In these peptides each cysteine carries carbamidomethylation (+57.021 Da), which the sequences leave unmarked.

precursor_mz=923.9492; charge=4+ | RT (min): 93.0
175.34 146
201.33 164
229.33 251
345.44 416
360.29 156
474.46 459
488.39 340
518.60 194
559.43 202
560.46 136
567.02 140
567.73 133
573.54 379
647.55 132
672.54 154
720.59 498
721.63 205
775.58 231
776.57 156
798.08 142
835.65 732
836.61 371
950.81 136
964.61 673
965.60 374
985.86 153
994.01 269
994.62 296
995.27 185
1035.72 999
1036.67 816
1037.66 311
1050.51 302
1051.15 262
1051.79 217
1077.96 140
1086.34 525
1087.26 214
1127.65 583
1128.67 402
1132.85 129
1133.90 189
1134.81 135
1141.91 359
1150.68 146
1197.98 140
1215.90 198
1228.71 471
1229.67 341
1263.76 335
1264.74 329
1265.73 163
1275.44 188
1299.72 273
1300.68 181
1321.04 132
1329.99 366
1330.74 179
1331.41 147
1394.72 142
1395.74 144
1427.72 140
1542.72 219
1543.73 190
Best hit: KIEFEQFLPMMQAISN[Deamidated]NKDQATYEDFVEGLR [40%] or KIEFEQFLPMMQAISNN[Deamidated]KDQATYEDFVEGLR [30%] or KIEFEQFLPMMQAISNNKDQ[Deamidated]ATYEDFVEGLR [20%]
Localization is not certain.
Protein match: Myosin light chain 1/3, skeletal muscle isoform (MYL1, P05976)
Protein's organism: Homo sapiens
Ions assigned for the leading candidate: 175.34 = y1 | 345.44 = y3 | 474.46 = y4 | 518.60 = b8(2+) or b4 | 567.02 = b9(2+) | 573.54 = y5 | 647.55 = b5 | 720.59 = y6 | 721.63 = y6 M+1 | 775.58 = b6 | 835.65 = y7 | 836.61 = y7 M+1 | 950.81 = y16(2+) | 964.61 = y8 | 965.60 = y8 M+1 | 994.01 = y17(2+) | 1035.72 = b8 | 1036.67 = b8 M+1 | 1050.51 = y18(2+) | 1086.34 = y19(2+) | 1127.65 = y9 | 1128.67 = y9 M+1 | 1132.85 = b9 | 1133.90 = b19(2+) | 1197.98 = b20(2+) | 1215.90 = y21(2+) | 1228.71 = y10 | 1229.67 = y10 M+1 | 1263.76 = b10 | 1264.74 = b10 M+1 | 1299.72 = y11 | 1300.68 = y11 M+1 | 1329.99 = y23(2+) | 1394.72 = b11 | 1395.74 = b11 M+1 | 1427.72 = y12 | 1542.72 = y13 | 1543.73 = y13 M+1

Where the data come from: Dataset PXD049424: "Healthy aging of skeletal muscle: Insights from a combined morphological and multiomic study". The sample is from Homo sapiens. Cryosections lysed in SDS buffer with sonication, reduced (TCEP), alkylated (IAA), S-Trap trypsin digestion; nano-LC C18 120 min gradient, DIA acquisition on Orbitrap with iRT standards; MaxQuant library-based LFQ. Recorded for this sample: material: skeletal muscle biopsy; clinical group: healthy (no neuromuscular disorder); extract: whole tissue protein lysate, tryptic digest. Proteins were cut into peptides with trypsin. Instrument: Orbitrap Fusion Lumos (fragmentation by HCD). Fragment masses are of low resolution, good to about 0.5 m/z.